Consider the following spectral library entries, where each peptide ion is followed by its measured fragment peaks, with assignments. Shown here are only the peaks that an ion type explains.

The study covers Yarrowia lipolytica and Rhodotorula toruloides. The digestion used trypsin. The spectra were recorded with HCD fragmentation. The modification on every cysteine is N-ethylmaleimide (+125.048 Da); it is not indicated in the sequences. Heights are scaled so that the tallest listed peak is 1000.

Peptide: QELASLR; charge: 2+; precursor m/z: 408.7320
mz:157.133, intensity:35, ann:int LA-CO
mz:158.091, intensity:37, ann:y1-NH3
mz:175.118, intensity:183, ann:y1
mz:185.127, intensity:23, ann:int LA
mz:230.112, intensity:71, ann:a2
mz:240.097, intensity:149, ann:b2-H2O
mz:241.081, intensity:73, ann:b2-NH3
mz:258.108, intensity:54, ann:b2
mz:271.175, intensity:44, ann:y2-NH3
mz:280.181, intensity:31, ann:y5++
mz:288.202, intensity:79, ann:y2
mz:353.182, intensity:42, ann:b3-H2O
mz:354.165, intensity:111, ann:b3-NH3
mz:358.208, intensity:21, ann:y3-NH3
mz:371.191, intensity:16, ann:b3
mz:375.234, intensity:391, ann:y3
mz:399.726, intensity:1000, ann:precursor-H2O++
mz:400.221, intensity:36, ann:precursor-NH3++
mz:424.218, intensity:21, ann:b4-H2O
mz:428.261, intensity:28, ann:y4-H2O
mz:429.245, intensity:19, ann:y4-NH3
mz:446.271, intensity:595, ann:y4
mz:511.252, intensity:19, ann:b5-H2O
mz:541.347, intensity:18, ann:y5-H2O
mz:559.355, intensity:549, ann:y5
mz:670.389, intensity:29, ann:y6-H2O
mz:688.398, intensity:103, ann:y6
How sure: secure

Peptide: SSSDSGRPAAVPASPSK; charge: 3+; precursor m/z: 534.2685
mz:147.075, intensity:201, ann:a2
mz:147.112, intensity:28, ann:y1
mz:157.060, intensity:41, ann:b2-H2O
mz:175.070, intensity:173, ann:b2
mz:244.092, intensity:39, ann:b3-H2O
mz:293.663, intensity:286, ann:y6++
mz:331.197, intensity:138, ann:y3
mz:418.229, intensity:68, ann:y4
mz:458.709, intensity:60, ann:b10++
mz:489.266, intensity:28, ann:y5
mz:528.266, intensity:74, ann:precursor-H2O+++
mz:568.310, intensity:28, ann:y6-H2O
mz:569.323, intensity:93, ann:y12++
mz:586.320, intensity:486, ann:y6
mz:612.838, intensity:287, ann:y13++
mz:670.352, intensity:328, ann:y14++
mz:704.863, intensity:87, ann:y15-H2O++
mz:713.868, intensity:1000, ann:y15++
mz:748.378, intensity:40, ann:y16-H2O++
mz:757.383, intensity:123, ann:y16++
mz:916.411, intensity:148, ann:b10
mz:924.511, intensity:27, ann:y10
mz:987.487, intensity:23, ann:a11
mz:1015.478, intensity:89, ann:b11
How sure: secure

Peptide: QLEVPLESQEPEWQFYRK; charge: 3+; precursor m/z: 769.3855
mz:183.148, intensity:31, ann:int PL-CO
mz:197.127, intensity:70, ann:int VP
mz:211.142, intensity:26, ann:int PL
mz:214.154, intensity:78, ann:a2
mz:224.138, intensity:31, ann:b2-H2O
mz:225.122, intensity:37, ann:b2-NH3
mz:242.149, intensity:59, ann:b2
mz:326.170, intensity:26, ann:int EVP
mz:340.185, intensity:38, ann:int PLE
mz:353.180, intensity:27, ann:b3-H2O
mz:354.165, intensity:107, ann:b3-NH3
mz:371.191, intensity:62, ann:b3
mz:452.249, intensity:73, ann:b4-H2O
mz:577.292, intensity:97, ann:y8++
mz:684.320, intensity:55, ann:int PLESQE
mz:741.403, intensity:51, ann:y5
mz:749.359, intensity:55, ann:y11++
mz:763.382, intensity:355, ann:precursor-H2O+++
mz:791.426, intensity:33, ann:b7-H2O
mz:813.880, intensity:81, ann:y12++
mz:870.423, intensity:33, ann:y13++
mz:909.942, intensity:41, ann:y14-H2O++
mz:910.432, intensity:49, ann:y14-NH3++
mz:918.947, intensity:1000, ann:y14++
mz:927.480, intensity:48, ann:y6
mz:968.480, intensity:88, ann:y15++
mz:1023.998, intensity:31, ann:y16-H2O++
mz:1033.004, intensity:144, ann:y16++
mz:1135.563, intensity:45, ann:b10-H2O
mz:1153.576, intensity:220, ann:b10
mz:1282.612, intensity:49, ann:y9
mz:1497.710, intensity:35, ann:y11
How sure: secure